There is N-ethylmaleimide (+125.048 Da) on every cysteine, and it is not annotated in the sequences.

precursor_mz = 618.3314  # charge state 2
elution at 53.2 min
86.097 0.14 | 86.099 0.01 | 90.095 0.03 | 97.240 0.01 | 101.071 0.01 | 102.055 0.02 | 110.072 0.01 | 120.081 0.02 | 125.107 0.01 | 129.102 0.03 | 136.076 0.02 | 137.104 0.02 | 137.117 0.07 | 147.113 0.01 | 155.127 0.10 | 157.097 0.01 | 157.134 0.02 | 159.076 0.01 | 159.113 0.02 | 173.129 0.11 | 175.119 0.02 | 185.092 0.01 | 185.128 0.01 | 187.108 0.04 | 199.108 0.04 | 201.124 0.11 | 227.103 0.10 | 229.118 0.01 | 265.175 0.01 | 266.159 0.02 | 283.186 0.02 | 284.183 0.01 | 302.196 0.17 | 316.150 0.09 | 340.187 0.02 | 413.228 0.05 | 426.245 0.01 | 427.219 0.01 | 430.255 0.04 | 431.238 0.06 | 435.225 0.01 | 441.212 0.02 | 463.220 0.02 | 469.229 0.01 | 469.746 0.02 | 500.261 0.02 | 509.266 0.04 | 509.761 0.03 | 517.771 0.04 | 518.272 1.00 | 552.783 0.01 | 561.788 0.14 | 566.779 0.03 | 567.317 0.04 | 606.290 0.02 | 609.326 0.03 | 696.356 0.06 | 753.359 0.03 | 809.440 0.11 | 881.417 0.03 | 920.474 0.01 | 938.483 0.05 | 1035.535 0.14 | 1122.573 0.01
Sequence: LSPELEHFQK[Label:13C(6)15N(2)] (prob. 0.99)
Theoretical neutral mass: 1234.6437 Da; Mass error: +3.6 ppm; Matched intensity: 77%; Cleavages seen: 9 of 9; Taxon: Drosophila melanogaster; Neutral mass: 1234.648 Da
What each peak is: 86.097: immonium L/I | 101.071: immonium Q | 102.055: immonium E | 110.072: immonium H | 120.081: immonium F | 137.117: y1-H2O | 155.127: y1 | 157.097: int. SP-CO | 173.129: a2 | 185.092: int. SP | 199.108: int. PE-CO | 201.124: b2 | 227.103: int. PE | 265.175: y2-H2O | 266.159: y2-NH3 | 283.186: y2 | 340.187: int. PEL | 413.228: y3-NH3 | 427.219: b4 | 430.255: y3 | 469.229: int. PELE | 469.746: y7++ | 509.266: y8-H2O++ | 509.761: y8-NH3++ | 518.272: y8++ | 552.783: y9-H2O++ | 561.788: y9++ | 567.317: y4 | 606.290: int. PELEH | 609.326: prec-H2O++ | 696.356: y5 | 753.359: int. PELEHF | 809.440: y6 | 920.474: y7-H2O | 938.483: y7 | 1035.535: y8 | 1122.573: y9

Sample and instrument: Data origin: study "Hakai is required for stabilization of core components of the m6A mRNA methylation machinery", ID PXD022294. Organism(s): Drosophila melanogaster. The sample: strain: S2R+; material: cells; silac mix: Hakai knockdown (heavy) vs lacZ control knockdown (light), forward. Cleavage enzyme: trypsin. Which instrument and fragmentation? Q Exactive Plus and HCD.